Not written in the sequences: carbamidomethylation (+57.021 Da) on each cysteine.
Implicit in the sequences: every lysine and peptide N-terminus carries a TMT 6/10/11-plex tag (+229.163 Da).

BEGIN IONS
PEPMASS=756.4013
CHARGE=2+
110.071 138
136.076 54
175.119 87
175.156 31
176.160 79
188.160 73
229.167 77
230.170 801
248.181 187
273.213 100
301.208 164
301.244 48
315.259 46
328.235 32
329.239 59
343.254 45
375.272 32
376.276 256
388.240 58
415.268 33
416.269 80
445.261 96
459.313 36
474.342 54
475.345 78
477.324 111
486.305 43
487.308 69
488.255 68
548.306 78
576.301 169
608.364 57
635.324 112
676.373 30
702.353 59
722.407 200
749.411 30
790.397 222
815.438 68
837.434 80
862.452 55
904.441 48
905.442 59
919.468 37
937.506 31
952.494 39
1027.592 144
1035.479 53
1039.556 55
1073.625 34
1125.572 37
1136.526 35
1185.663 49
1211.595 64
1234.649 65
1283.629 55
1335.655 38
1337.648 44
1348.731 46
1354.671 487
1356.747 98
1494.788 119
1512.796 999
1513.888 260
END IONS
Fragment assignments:
y1+ +K 376.276
y2+ +T 477.324
y3+ +M 608.364
y4+ +N 722.407
y5+ +D 837.434
y9+ 1211.595
b1+ +A 301.208
b2+ +S 388.240
b3+ +G 445.261
b4+ +M 576.301
b6+ +VD 790.397
b7+ +N 904.441
b8+ +M 1035.479
b9+ +T 1136.526
y2-H2O+ 459.313
y6-NH3+ 919.468
a1+ 273.213
a4+ 548.306
tag ion 230.170
First choice: ASGMVDNMTK 99%
Mods: only the fixed ones
Molecular formula: C57[13C]8H112N14[15N]2O20S2
Calculated mass: 1510.7889 Da
Error: -0.6 ppm
Share of listed intensity explained: 38%
Protein match: Leukocyte elastase inhibitor (SERPINB1, P30740)
Location: 149-158
Peptide ends: one end was not made by the enzyme
Residues the ladder does not order: none

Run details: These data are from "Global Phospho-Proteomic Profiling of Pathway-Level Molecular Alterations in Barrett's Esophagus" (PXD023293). Sample organism: Homo sapiens. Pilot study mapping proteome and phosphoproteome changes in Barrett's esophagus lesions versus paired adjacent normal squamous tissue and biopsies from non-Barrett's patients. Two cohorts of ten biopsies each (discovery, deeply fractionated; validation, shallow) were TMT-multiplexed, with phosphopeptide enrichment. Experimental condition: material: esophageal biopsy; multiplexed: Barrett's esophagus, paired adjacent normal and non-Barrett's control biopsies. Digestion protease: trypsin. The data come from Q Exactive HF-X. Fragment m/z values are singly charged equivalents where a charge could be assigned, and as recorded otherwise.